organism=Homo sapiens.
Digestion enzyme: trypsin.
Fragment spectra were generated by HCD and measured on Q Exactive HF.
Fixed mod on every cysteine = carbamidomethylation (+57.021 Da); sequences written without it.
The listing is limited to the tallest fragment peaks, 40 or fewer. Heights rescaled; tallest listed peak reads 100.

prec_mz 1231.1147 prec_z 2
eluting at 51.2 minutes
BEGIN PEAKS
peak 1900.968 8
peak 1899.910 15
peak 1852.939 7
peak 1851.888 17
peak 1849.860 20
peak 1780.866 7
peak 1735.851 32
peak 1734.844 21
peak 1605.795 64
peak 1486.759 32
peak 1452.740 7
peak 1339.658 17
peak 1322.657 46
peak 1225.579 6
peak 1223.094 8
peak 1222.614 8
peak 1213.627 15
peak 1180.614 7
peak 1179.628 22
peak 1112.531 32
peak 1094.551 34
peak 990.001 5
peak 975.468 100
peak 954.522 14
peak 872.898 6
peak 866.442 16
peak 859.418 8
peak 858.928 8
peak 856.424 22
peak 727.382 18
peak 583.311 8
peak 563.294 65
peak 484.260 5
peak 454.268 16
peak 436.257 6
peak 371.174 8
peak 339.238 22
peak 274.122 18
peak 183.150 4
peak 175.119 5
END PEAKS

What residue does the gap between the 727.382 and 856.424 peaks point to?
The interval measures 129.042 and matches glutamate (E), residue mass 129.043.

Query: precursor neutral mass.
That works out to 2460.215 Da: (m/z − 1.00728) × 2.

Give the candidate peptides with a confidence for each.
LCPLKDEPWPIHPWEPGSFR (confidence 99%)

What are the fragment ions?
175.119 = y1, 563.294 = y5, 975.468 = y8, 1112.531 = y9, 1322.657 = y11, 1605.795 = y13, 1734.844 = y14, 1849.860 = y15, 1094.551 = y18 2+, 274.122 = b2, 371.174 = b3, 484.260 = b4, 727.382 = b6, 856.424 = b7, 1486.759 = b12, 858.928 = y14-H2O 2+, 859.418 = y14-NH3 2+, 1222.614 = parent-NH3 2+, 339.238 = PLK internal, 454.268 = PLKD internal, 583.311 = PLKDE internal, 1735.851 = y14 isotope

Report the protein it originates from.
Large ribosomal subunit protein uL3m (MRPL3, P09001), residues 77 to 96.

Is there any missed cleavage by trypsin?
Missed cleavage count: 1; located after K5.